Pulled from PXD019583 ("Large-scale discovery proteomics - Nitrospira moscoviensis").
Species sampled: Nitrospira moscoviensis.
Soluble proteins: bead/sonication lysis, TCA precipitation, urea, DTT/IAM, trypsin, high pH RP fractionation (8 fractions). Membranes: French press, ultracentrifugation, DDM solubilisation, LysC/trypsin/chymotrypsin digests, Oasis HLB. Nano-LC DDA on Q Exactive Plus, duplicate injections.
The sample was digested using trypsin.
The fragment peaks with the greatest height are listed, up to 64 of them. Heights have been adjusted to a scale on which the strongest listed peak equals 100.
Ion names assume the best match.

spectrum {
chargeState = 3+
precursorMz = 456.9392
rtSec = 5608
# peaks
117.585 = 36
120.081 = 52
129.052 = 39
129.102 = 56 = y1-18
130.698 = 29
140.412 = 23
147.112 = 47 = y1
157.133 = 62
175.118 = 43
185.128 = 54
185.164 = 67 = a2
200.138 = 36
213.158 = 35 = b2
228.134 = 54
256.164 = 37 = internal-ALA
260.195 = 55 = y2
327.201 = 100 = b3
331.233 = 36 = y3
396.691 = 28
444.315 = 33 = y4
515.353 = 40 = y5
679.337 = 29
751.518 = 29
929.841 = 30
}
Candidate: IVNLADDLALALK (99%)
Mods: none
Calculated monoisotopic mass: 1367.8024 Da
Species: Nitrospira moscoviensis
Order taken from the database: I1-V2, L4-L8